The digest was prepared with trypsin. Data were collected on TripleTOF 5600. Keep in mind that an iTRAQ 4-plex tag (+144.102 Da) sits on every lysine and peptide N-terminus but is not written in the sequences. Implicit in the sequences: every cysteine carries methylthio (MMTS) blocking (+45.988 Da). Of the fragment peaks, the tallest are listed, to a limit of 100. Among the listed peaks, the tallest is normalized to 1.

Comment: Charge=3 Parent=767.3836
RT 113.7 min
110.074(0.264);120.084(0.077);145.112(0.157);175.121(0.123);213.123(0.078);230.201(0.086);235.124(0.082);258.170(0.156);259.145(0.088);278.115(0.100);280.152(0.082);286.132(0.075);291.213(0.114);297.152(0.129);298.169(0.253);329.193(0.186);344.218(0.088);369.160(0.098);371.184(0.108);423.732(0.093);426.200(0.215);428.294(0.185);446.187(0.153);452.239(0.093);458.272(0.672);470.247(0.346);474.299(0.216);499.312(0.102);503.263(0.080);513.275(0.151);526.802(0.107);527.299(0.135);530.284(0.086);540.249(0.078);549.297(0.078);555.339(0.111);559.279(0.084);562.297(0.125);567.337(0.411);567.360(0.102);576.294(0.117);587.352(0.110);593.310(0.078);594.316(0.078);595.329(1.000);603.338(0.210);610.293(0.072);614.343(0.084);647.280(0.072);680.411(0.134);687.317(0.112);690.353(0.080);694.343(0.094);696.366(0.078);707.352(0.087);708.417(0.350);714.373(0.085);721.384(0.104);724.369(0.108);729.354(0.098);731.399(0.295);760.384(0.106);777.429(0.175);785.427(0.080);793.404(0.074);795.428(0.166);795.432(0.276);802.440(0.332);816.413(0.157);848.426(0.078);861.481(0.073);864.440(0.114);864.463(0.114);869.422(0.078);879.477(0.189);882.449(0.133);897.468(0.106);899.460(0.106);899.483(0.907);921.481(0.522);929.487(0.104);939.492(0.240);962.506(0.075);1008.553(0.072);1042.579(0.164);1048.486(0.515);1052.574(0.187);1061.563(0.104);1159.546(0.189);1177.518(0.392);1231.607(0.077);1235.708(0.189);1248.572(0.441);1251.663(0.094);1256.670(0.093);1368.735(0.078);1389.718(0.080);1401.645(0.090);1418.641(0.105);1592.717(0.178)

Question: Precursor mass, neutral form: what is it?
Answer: A neutral mass of 2299.129 Da follows from (m/z − 1.00728) × 3.

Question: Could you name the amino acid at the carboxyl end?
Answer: Arginine, i.e. R.

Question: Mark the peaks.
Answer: 175.121 = y1 +R, 474.299 = y4 +ISV, 603.338 = y5 +E, 731.399 = y6 +Q, 802.440 = y7 +A, 899.483 = y8 +P, 1048.486 = y9 +C, 1177.518 = y10 +E, 1248.572 = y11 +A, 1418.641 = y13 +GL, 1592.717 = y15 +SS, 458.272 = b3 +LAE, 595.329 = b4 +H, 298.169 = b4^2, 708.417 = b5 +I, 795.432 = b6 +S, 939.492 = b8 +SG, 470.247 = b8^2, 1052.574 = b9 +L, 526.802 = b9^2, 1401.645 = b12 +AEC, 714.373 = y6-NH3, 785.427 = y7-NH3, 882.449 = y8-NH3, 1159.546 = y10-H2O, 777.429 = b6-H2O, 864.463 = b7-H2O, 921.481 = b8-H2O, 230.201 = a1, 680.411 = a5, 297.152 = int PAQ, 110.074 = imm. H, 527.299 = b9^2 isotope

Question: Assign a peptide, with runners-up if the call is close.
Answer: {"LAEHISSGLAECPAQEISVR": "secure"}